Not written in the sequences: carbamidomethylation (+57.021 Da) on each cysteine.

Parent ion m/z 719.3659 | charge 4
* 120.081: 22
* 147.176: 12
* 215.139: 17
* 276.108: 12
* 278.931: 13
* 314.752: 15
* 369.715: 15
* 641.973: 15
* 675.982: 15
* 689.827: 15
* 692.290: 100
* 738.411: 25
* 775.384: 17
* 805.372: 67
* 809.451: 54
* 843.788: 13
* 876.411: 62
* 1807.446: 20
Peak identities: y5+ at 692.29, y6+ at 805.37, y7+ at 876.41, y14++ at 775.38, b7+ at 738.41, b7++ at 369.72, b8+ at 809.45, immonium F at 120.08
Top candidate: NEKPVVAAIQGM[+15.9949]AFGGGLELALGCHYR
Confidence: weak
Close rivals: none
Observed mass: 2873.434 Da

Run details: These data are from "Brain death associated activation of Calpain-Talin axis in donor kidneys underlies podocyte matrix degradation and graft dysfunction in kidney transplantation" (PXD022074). The specimen is from Homo sapiens. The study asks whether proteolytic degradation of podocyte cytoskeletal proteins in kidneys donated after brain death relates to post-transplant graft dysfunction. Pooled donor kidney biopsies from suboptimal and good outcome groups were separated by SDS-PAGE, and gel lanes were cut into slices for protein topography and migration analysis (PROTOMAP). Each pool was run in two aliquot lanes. Conditions of this sample: run type: fraction series; material: kidney cortex biopsy, pooled; fraction: gel slice 09. Proteins were digested with trypsin. The spectra were recorded on Q Exactive HF.